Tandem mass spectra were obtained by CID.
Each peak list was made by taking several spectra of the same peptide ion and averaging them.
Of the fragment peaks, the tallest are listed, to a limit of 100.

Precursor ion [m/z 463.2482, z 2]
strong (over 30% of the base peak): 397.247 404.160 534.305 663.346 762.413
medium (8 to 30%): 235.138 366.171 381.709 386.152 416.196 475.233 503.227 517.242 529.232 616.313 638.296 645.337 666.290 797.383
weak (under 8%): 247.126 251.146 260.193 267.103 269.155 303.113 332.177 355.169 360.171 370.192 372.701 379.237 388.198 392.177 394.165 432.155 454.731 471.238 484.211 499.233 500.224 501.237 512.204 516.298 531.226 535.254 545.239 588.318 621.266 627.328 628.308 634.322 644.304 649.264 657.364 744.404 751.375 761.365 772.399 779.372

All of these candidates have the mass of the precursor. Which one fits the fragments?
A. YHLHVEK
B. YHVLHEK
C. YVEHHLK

Option: C; peptide: YVEHHLK.

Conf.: 99%
Fragment assignments:
663.346 → y5+
762.413 → y6+
397.247 → y3+
534.305 → y4+
404.160 → EHH internal
645.337 → y5-H2O+
235.138 → a2+
503.227 → VEHH internal
638.296 → a5+
517.242 → EHHL internal
666.290 → b5+
386.152 → EHH-H2O internal
529.232 → b4+
381.709 → y6++
366.171 → VEH internal
501.237 → a4+
779.372 → b6+
251.146 → HL internal
267.103 → EH internal
388.198 → HHL internal
260.193 → y2+
744.404 → y6-H2O+
516.298 → y4-H2O+
379.237 → y3-H2O+
454.731 → prec-NH3++
332.177 → y5++
392.177 → b3+
751.375 → a6+
372.701 → y6-H2O++
761.365 → b6-H2O+